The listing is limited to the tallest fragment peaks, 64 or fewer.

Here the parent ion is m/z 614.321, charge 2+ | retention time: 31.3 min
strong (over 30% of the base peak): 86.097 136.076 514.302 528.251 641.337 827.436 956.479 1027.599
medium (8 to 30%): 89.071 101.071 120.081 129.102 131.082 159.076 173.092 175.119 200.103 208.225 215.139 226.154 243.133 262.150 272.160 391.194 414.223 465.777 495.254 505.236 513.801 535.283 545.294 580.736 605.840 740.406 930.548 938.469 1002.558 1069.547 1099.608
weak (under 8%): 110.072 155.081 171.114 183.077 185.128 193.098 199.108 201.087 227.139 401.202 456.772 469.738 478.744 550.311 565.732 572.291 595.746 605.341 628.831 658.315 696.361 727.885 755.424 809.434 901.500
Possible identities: {"SAIESVLHESR": "99%"}
Explained intensity: 50%
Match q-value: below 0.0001
Observed mass: 1226.627 Da
Assignments: {"y1": 175.119, "y2": 262.150, "y3": 391.194, "y4": 528.251, "y5": 641.337, "y6": 740.406, "y7": 827.436, "y7++": 414.223, "y8": 956.479, "y8++": 478.744, "y9++": 535.283, "b2": 159.076, "b3": 272.160, "b4": 401.202, "y7-H2O": 809.434, "y8-H2O": 938.469, "y8-H2O++": 469.738, "a2": 131.082, "int(AI)": 185.128, "int(IE-CO)": 215.139, "int(IE)": 243.133, "Imm-L/I": 86.097, "Imm-H": 110.072}

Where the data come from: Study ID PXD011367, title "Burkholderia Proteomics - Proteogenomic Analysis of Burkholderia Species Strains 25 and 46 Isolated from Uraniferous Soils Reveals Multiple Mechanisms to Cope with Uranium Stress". The sample originates from Burkholderia sp. H5.7(2011). Sample details: strain: SRS-46; genome: SAMN08567954; material: cells; treatment: uranyl nitrate; dose: 1000 µM uranium; time: 1 day; medium: 4 M medium with 0.04% yeast extract. Digestion protease: trypsin. Instrument used: Q Exactive.